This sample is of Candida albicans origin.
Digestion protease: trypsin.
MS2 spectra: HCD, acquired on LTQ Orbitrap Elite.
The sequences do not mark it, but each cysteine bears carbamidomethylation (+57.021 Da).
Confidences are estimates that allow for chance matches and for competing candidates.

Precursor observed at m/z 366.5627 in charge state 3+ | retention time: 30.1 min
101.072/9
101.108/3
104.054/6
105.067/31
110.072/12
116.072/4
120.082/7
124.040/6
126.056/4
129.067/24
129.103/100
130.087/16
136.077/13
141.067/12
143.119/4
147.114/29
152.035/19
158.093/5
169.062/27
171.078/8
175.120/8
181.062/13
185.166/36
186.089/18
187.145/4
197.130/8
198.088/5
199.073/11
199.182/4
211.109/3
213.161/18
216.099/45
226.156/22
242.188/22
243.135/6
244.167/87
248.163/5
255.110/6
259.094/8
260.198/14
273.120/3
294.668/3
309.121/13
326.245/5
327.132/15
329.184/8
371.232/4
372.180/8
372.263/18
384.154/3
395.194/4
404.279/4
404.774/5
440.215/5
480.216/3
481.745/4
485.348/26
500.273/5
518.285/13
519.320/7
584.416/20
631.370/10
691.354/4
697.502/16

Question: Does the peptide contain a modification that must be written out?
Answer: No reportable modification.

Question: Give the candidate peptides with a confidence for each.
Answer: GQSQLVLKPK
Posterior probability: 0.99

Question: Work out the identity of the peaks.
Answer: {"129.103": "y1-18", "244.167": "y2", "147.114": "y1", "169.062": "b2-17", "485.348": "y4", "226.156": "y2-18", "584.416": "y5", "372.263": "y3", "186.089": "b2", "697.502": "y6", "130.087": "y1-17", "101.072": "imm(Q)", "329.184": "int SQL", "255.110": "b3-18", "404.774": "y7-17^2+", "158.093": "a2", "326.245": "int LVL", "273.120": "b3", "101.108": "imm(K)", "384.154": "b4-17"}

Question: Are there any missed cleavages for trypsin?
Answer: Missed cleavages: none.